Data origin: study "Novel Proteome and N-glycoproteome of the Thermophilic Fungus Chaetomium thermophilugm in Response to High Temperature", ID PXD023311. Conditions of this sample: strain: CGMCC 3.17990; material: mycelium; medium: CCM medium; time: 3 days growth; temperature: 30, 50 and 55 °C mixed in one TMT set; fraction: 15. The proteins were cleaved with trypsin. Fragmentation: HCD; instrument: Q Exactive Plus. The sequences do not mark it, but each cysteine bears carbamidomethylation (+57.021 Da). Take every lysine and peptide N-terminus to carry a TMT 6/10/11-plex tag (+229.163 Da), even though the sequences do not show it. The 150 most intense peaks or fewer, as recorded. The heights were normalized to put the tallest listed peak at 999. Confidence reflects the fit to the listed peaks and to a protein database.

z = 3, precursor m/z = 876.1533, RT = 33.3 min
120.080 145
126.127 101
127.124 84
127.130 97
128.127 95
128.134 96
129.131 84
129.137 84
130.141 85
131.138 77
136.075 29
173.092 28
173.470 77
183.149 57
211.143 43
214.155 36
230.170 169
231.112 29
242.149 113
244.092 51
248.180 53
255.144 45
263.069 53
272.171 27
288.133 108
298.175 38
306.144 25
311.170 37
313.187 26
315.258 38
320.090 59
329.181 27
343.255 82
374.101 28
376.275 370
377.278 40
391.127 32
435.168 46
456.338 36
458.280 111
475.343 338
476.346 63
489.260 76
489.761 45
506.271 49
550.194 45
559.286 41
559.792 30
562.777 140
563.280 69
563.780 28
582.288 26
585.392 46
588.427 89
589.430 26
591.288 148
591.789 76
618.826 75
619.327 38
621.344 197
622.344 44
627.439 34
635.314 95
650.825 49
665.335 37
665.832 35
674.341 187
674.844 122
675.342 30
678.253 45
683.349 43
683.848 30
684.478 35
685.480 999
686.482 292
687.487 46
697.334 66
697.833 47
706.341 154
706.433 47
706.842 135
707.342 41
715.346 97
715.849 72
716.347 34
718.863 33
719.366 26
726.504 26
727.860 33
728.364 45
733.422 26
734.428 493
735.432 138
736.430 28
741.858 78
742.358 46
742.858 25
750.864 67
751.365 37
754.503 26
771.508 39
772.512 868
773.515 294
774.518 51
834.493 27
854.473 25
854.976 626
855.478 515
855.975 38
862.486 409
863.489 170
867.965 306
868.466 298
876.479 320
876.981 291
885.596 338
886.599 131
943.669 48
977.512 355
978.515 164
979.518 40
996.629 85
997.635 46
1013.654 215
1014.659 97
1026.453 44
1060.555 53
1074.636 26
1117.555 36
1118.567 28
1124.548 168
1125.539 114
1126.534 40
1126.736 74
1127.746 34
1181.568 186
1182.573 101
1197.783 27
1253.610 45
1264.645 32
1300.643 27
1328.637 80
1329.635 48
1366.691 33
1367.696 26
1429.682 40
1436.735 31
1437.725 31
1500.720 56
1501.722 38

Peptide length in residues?
19 amino acid residues.

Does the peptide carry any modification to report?
Yes, this peptide carries oxidation on M7.

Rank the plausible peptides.
LDYIQDM[Oxidation]GFTAIQISPIVK
Probability correct: 99%

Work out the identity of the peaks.
| m/z | ion |
|---|---|
| 120.080 | immonium F |
| 126.127 | tag reporter |
| 127.124 | tag reporter |
| 127.130 | tag reporter |
| 128.127 | tag reporter |
| 128.134 | tag reporter |
| 129.131 | tag reporter |
| 129.137 | tag reporter |
| 130.141 | tag reporter |
| 131.138 | tag reporter |
| 136.075 | immonium Y |
| 173.092 | internal TA |
| 183.149 | internal PI-CO |
| 211.143 | internal PI |
| 214.155 | internal IQ-CO |
| 230.170 | tag ion |
| 242.149 | internal IQ |
| 244.092 | internal QD |
| 263.069 | internal DM[Oxidation] |
| 288.133 | internal GFT-H2O |
| 298.175 | internal ISP |
| 306.144 | internal GFT |
| 311.170 | internal QIS-H2O |
| 313.187 | internal AIQ |
| 315.258 | a1 |
| 320.090 | internal DM[Oxidation]G |
| 329.181 | internal QIS |
| 343.255 | b1 |
| 376.275 | y1 |
| 377.278 | y1 13C |
| 391.127 | internal QDM[Oxidation] |
| 458.280 | b2 |
| 475.343 | y2 |
| 476.346 | y2 13C |
| 588.427 | y3 |
| 589.430 | y3 13C |
| 621.344 | b3 |
| 622.344 | b3 13C |
| 685.480 | y4 |
| 686.482 | y4 13C |
| 687.487 | y4 13C2 |
| 706.433 | a4 |
| 734.428 | b4 |
| 735.432 | b4 13C |
| 736.430 | b4 13C2 |
| 754.503 | y5-H2O |
| 772.512 | y5 |
| 773.515 | y5 13C |
| 774.518 | y5 13C2 |
| 834.493 | a5 |
| 862.486 | b5 |
| 863.489 | b5 13C |
| 885.596 | y6 |
| 886.599 | y6 13C |
| 977.512 | b6 |
| 978.515 | b6 13C |
| 979.518 | b6 13C2 |
| 996.629 | y7-NH3 |
| 997.635 | y7-NH3 13C |
| 1013.654 | y7 |
| 1014.659 | y7 13C |
| 1060.555 | b7-CH4SO |
| 1124.548 | b7 |
| 1126.736 | y8 |
| 1127.746 | y8 13C |
| 1181.568 | b8 |
| 1182.573 | b8 13C |
| 1197.783 | y9 |
| 1264.645 | b9-CH4SO |
| 1300.643 | a9 |
| 1328.637 | b9 |
| 1329.635 | b9 13C |
| 1429.682 | b10 |
| 1500.720 | b11 |
| 1501.722 | b11 13C |

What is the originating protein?
alpha-amylase (CTHT_0020660, G0S3D9, Chaetomium thermophilum), residues 69 to 87.

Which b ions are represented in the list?
b1, b2, b3, b4, b5, b6, b7, b8, b9, b10 and b11.

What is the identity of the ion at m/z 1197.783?
The peak at m/z 1197.783 comes from y9, that is, the last 9 residues (AIQISPIVK), charge 1+.

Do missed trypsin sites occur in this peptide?
None were missed.